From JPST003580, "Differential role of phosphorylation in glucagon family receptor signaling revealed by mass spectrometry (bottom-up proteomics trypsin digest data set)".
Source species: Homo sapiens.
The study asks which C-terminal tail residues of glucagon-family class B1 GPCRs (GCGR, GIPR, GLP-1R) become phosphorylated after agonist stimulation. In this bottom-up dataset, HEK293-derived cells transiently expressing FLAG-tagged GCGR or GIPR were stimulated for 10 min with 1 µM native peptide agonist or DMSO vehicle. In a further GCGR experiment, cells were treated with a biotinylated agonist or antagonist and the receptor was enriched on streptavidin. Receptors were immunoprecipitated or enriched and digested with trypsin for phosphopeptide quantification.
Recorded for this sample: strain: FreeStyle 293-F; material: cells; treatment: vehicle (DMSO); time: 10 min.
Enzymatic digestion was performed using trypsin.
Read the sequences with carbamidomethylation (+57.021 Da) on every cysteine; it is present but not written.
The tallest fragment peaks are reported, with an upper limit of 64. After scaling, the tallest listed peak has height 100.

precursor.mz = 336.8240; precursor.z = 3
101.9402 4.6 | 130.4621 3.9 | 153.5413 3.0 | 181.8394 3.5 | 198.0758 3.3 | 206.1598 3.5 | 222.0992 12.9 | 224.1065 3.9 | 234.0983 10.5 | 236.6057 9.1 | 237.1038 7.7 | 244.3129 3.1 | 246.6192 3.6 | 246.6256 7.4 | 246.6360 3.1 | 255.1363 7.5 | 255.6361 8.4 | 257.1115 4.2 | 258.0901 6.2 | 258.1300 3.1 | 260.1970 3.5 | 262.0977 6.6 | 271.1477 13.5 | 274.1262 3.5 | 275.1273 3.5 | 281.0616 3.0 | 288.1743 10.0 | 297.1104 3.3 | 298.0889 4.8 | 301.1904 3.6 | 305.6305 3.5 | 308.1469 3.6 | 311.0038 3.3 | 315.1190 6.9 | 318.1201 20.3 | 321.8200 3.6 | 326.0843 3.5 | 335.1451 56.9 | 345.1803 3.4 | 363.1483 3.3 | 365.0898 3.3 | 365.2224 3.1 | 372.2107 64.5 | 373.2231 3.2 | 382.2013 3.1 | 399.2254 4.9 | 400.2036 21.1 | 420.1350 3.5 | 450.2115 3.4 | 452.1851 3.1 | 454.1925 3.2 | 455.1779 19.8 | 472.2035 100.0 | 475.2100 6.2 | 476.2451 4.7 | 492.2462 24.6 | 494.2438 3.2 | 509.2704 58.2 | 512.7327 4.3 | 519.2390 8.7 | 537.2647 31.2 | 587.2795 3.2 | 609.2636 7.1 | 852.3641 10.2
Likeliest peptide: RGWHHCR - 0.95
Elemental formula: C42H61N19O9S
Precursor error: -11.7 ppm
Bonds covered: 4 of 6
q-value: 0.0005
Organism: Homo sapiens
Neutral mass: 1007.450 Da
Assigned peaks: y(3)++ = 236.6057, y(2)-NH3 = 318.1201, y(2) = 335.1451, a(3) = 372.2107, b(3)-H2O = 382.2013, b(3) = 400.2036, y(3)-H2O = 454.1925, y(3)-NH3 = 455.1779, y(3) = 472.2035, a(4) = 509.2704, b(4) = 537.2647, y(4) = 609.2636, y(6) = 852.3641